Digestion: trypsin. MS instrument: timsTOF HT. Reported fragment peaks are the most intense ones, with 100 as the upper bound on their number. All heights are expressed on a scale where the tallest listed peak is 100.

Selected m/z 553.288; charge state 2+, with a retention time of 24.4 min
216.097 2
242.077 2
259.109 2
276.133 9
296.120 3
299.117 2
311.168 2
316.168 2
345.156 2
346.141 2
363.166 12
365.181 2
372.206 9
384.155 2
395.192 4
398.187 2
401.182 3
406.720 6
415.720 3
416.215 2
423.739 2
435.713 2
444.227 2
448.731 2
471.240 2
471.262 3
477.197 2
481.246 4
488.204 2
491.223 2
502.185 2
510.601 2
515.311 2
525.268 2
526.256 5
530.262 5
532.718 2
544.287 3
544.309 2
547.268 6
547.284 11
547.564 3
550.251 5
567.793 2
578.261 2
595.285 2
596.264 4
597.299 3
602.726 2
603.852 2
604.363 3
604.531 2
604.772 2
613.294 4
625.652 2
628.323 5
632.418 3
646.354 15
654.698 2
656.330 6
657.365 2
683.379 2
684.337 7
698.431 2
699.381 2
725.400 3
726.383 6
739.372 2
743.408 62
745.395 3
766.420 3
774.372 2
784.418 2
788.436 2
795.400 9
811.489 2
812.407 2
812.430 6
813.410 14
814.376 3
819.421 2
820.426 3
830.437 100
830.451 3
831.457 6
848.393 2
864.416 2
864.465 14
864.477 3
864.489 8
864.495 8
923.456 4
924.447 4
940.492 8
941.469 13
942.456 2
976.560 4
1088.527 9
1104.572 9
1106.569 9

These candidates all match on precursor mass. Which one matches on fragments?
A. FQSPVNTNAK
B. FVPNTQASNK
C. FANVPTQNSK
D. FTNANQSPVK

A fits best.

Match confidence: very strong, 99%
Ions assigned: int. QS = 216.097 | b2-17 = 259.109 | b2 = 276.133 | b3-18 = 345.156 | b3-17 = 346.141 | b3 = 363.166 | y7^2 = 372.206 | y8-18^2 = 406.720 | y8^2 = 415.720 | y4-17 = 416.215 | y9-17^2 = 471.240 | y5-17 = 530.262 | precursor-18^2 = 544.287 | y5 = 547.284 | int. PVNTNA = 597.299 | y6 = 646.354 | y7-18 = 725.400 | y7-17 = 726.383 | y7 = 743.408 | b7 = 774.372 | y8-18 = 812.430 | y8-17 = 813.410 | y8 = 830.437 | y9-18 = 940.492 | y9-17 = 941.469